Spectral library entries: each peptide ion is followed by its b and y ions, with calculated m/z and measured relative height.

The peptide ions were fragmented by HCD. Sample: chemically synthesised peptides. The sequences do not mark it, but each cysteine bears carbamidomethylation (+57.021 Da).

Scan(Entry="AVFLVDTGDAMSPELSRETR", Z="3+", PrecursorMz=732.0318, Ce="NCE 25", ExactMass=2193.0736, peak_mz=[171.113,175.119,276.167,318.181,431.265,530.334,537.781,603.301,638.819,645.361,696.333,724.844,746.408,775.367,832.881,882.415,938.957,1012.491], intensity=[19.4,4.6,5.5,44.6,26.1,9.1,6.8,4.3,16.1,3.0,7.1,30.6,4.8,32.2,100.0,96.7,26.7,30.2], assignment=["b2","y1","y2","b3","b4","b5","y9++","y10++","y11++","b6","y12++","y13++","b7","y14++","y15++","y16++","y17++","y18++"])

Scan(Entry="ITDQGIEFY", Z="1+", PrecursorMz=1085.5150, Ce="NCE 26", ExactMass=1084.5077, peak_mz=[182.081,215.139,329.150,330.166,458.225,515.246,571.276,628.330,756.356,757.373,871.383,904.441,972.431], intensity=[4.5,9.0,12.8,6.9,22.9,100.0,3.5,82.5,15.8,75.8,8.6,55.4,3.0], assignment=["y1","b2","y2","b3","b4","b5","y4","b6","y6","b7","y7","b8","y8"])

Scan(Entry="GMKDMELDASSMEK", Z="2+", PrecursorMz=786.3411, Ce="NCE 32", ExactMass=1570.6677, peak_mz=[147.113,276.155,432.191,563.232,581.260,652.297,692.310,767.324,880.408,1009.451,1140.491,1255.518,1383.613], intensity=[45.5,23.8,51.5,20.3,31.3,41.7,56.2,36.5,52.3,49.5,46.6,100.0,20.5], assignment=["y1","y2","b4","b5","y5","y6","y12++","y7","y8","y9","y10","y11","y12"])

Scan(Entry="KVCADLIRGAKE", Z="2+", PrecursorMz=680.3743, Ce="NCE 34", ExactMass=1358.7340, peak_mz=[148.060,228.171,276.155,404.214,542.800,560.315,566.793,574.265,606.848,616.327,673.399,786.483,901.510,972.547,1084.593,1132.578,1231.646], intensity=[21.3,12.9,10.7,5.0,6.9,12.5,17.0,6.4,23.2,13.7,8.3,31.1,22.8,32.4,14.7,100.0,44.0], assignment=["y1","b2","y2","y4","b10++","y5","y10++","b5","b11++","y11++","y6","y7","y8","y9","b10","y10","y11"])

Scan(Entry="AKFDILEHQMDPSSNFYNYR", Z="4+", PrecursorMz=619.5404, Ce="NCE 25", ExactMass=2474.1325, peak_mz=[175.119,200.139,226.616,308.148,338.182,347.208,381.682,438.704,443.548,452.225,462.235,475.899,482.220,504.910,541.785,574.262,575.319,607.305,615.289,620.958,664.819,688.403,713.345,756.861,762.357,800.377,857.399,876.400,930.933,963.432,1328.630], intensity=[5.9,8.2,1.0,7.6,11.5,1.2,10.9,2.7,3.2,67.6,2.9,3.8,3.0,3.0,3.8,2.7,3.4,6.0,100.0,5.3,65.4,1.8,9.1,23.5,29.2,11.9,30.8,9.3,6.2,4.4,4.7], assignment=["y1","b2","y3++","y4++","y2","b3","y5++","y6++","b11+++","y3","b4","b12+++","y7++","b13+++","b9++","y9++","b5","b10++","y4","b16+++","b11++","b6","b12++","b13++","y5","b14++","b15++","y6","b16++","y7","b11"])

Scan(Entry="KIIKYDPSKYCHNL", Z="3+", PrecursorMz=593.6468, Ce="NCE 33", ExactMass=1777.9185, peak_mz=[132.102,242.186,246.145,353.652,355.270,381.231,383.204,417.700,461.216,473.274,483.365,509.742,537.321,543.234,567.256,618.853,646.429,648.788,706.298,712.835,761.456,767.398,769.377,825.919,834.393,921.425,945.540,1018.477,1133.504,1296.568], intensity=[13.7,46.0,22.9,2.0,21.9,18.5,28.2,8.3,6.4,2.2,10.3,100.0,2.8,16.4,4.1,1.7,4.9,8.1,23.5,29.6,55.4,10.6,29.4,12.5,12.5,17.2,4.5,30.2,6.0,8.1], assignment=["y1","b2","y2","y5++","b3","b6++","y3","y6++","y7++","b8++","b4","y8++","b9++","y4","y9++","b10++","b5","y10++","y5","y11++","b6","b12++","y12++","y13++","y6","y7","b8","y8","y9","y10"])